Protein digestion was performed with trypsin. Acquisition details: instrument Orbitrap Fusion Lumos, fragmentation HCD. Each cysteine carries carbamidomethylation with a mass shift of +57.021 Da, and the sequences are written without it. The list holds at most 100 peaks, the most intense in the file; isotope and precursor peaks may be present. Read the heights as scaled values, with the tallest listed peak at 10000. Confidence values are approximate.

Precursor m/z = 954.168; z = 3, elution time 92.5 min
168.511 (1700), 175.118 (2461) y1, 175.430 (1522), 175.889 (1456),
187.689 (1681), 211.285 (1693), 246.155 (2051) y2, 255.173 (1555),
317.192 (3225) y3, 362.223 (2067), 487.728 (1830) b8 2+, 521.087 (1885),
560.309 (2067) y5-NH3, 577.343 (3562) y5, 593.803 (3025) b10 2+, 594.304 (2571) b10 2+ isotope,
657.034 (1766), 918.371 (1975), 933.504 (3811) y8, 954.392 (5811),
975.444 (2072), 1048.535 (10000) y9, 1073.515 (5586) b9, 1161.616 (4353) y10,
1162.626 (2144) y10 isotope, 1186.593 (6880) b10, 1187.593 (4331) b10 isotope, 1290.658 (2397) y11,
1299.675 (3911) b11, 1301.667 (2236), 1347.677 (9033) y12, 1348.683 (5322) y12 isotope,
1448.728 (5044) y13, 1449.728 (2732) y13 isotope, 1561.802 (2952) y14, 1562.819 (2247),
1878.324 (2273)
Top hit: [+42.0106]-LKDM[+15.9949]ALEDVLIITGELDENLFLAAR
Probability: 60%
Other candidates: LK[+42.0106]DM[+15.9949]ALEDVLIITGELDENLFLAAR (confidence 5%); something else (confidence 35%)